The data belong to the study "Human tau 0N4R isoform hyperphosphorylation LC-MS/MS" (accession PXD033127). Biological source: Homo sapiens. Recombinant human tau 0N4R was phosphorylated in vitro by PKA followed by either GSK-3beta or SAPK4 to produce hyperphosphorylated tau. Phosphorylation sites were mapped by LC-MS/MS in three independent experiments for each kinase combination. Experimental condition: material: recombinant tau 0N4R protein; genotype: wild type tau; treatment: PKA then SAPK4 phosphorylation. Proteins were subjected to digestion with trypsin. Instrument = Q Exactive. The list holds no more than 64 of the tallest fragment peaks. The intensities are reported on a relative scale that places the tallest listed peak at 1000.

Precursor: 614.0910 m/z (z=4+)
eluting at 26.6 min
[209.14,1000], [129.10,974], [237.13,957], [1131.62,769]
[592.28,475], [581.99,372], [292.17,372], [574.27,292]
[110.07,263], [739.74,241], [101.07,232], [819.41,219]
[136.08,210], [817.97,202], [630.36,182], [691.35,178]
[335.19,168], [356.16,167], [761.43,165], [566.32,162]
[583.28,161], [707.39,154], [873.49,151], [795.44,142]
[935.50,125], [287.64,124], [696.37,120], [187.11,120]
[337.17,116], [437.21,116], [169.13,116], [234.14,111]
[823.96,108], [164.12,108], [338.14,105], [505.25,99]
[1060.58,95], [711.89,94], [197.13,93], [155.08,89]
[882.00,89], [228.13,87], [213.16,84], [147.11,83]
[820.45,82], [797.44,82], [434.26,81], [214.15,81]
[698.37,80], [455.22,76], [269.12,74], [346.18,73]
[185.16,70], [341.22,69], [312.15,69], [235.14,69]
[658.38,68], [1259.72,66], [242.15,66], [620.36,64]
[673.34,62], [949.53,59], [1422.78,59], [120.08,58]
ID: HVPGGGSVQIVYKPVDLSK(cm)VTSK
Certainty: moderate, 75%
Annotation: y1 +K (147.11), y2 +S (234.14), y3 +T (335.19), y4 +V (434.26), y5 +K(cm) (620.36), y6 +S (707.39), y8 +DL (935.50), y10 +PV (1131.62), y10²⁺ (566.32), y11 +K (1259.72), y11²⁺ (630.36), y12 +Y (1422.78), y12²⁺ (711.89), y13²⁺ +V (761.43), y14²⁺ +I (817.97), y15²⁺ +Q (882.00), y20²⁺ (1060.58), y21³⁺ +P (739.74), b2 +HV (237.13), b6 (505.25), b7 +S (592.28), b8 +V (691.35), b8²⁺ (346.18), b9 +Q (819.41), y1-H2O (129.10), y15-NH3²⁺ (873.49), b7-H2O (574.27), b7-H2O²⁺ (287.64), b8-H2O (673.34), b8-H2O²⁺ (337.17), a2 (209.14), internal-PG (155.08), internal-VP-CO (169.13), internal-IV-CO (185.16), internal-SV (187.11), internal-VP (197.13), internal-IV (213.16), internal-QI-CO (214.15), internal-VQ (228.13), internal-QI (242.15), internal-PGGG (269.12), internal-YK (292.17), internal-PVD (312.15), internal-VQI (341.22), internal-PGGGS (356.16), internal-PGGGSV (455.22), internal-PVDLSK(cm) (698.37), imm Q (101.07), imm H (110.07), imm Y (136.08)